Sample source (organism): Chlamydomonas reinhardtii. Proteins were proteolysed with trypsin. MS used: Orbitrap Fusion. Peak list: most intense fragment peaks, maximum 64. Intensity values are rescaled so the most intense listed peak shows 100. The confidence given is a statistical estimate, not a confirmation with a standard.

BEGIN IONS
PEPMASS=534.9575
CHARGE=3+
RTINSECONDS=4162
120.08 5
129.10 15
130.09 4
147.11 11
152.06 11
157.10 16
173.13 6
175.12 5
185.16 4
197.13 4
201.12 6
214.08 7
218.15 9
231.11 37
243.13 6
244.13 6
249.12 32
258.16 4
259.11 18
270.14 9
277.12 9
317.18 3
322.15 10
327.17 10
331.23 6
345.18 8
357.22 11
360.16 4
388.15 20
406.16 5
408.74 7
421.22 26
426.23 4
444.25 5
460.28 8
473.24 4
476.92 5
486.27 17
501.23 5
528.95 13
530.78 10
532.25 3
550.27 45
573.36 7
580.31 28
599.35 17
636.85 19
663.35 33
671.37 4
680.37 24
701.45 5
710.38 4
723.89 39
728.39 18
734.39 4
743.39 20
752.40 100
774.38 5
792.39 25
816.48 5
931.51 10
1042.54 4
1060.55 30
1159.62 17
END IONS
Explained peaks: y1 +K = 147.11; y2 +A = 218.15; y3 +L = 331.23; y4 +E = 460.28; y5 +I = 573.36; y6 +K = 701.45; y7 +D = 816.48; y7^2+ = 408.74; y8 +D = 931.51; y9 +E = 1060.55; y9^2+ = 530.78; y10 +V = 1159.62; y10^2+ = 580.31; y11^2+ +L = 636.85; y12^2+ +S = 680.37; y13^2+ +S = 723.89; y14^2+ +G = 752.40; b2 +VG = 157.10; b3 +S = 244.13; b5 +SL = 444.25; y1-NH3 = 130.09; y2-NH3 = 201.12; y9-H2O = 1042.54; y12-H2O^2+ = 671.37; y14-H2O^2+ = 743.39; b5-H2O = 426.23; a2 = 129.10; parent-H2O^3+ = 528.95; internal IE = 243.13; internal GSSL = 345.18
Proposed peptide: VGSSLVEDDKIELAK
Reliability: very high, 99%
Alternative assignments: none close
Theoretical neutral mass: 1601.8512 Da | Explained intensity: 51% | Backbone bonds with an ion: 14 of 14 | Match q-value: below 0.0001 | Precursor neutral mass: 1601.851 Da
Probable co-eluting peptide: EFELEVM(ox)R/2 at m/z 534.75, with y1 = 175.12; b2 = 277.12; y2 = 322.15; b3 = 406.16; y3 = 421.22; y4 = 550.27; y5 = 663.35; y6 = 792.39